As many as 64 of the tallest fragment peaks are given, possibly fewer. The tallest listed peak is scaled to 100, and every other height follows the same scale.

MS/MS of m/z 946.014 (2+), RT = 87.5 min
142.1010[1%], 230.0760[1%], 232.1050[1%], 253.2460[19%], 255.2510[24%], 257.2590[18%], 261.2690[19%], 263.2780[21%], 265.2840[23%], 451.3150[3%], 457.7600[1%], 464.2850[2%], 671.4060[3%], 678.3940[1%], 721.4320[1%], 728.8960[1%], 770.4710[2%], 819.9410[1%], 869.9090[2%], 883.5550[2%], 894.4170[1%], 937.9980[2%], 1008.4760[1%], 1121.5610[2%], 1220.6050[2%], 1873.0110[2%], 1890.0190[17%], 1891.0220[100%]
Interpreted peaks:
| m/z | ion |
|---|---|
| 451.3150 | y(1) |
| 671.4060 | y(3) |
| 770.4710 | y(4) |
| 883.5550 | y(5) |
| 1008.4760 | b(7) |
| 1121.5610 | b(8) |
| 1220.6050 | b(9) |
| 1891.0220 | prec |
Leading candidate: [TMTpro]-GTC[Carbamidomethyl]QDAAIVGYK[TMTpro]
Est. probability: 0.85
Elemental formula: C70[13C]14H137N17[15N]4O25S | Matched intensity: 42% | Backbone bonds with an ion: 4 of 11 | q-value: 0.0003 | From protein: Profilin (Pfn1, A0A3L7GNI5) | Location: 15-26 | Peptide ends: one end was not made by the enzyme | Order not fixed by the main ion series: G1-A7, G10-Y11

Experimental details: The sample was sourced from Cricetulus griseus. Conditions of this sample: run type: fraction series; strain: CHO-K1 GS; material: cells; extract: tryptic peptides, high pH reversed-phase fraction; fraction: fraction 3. The protease here was trypsin. The mass spectrometer was timsTOF Pro.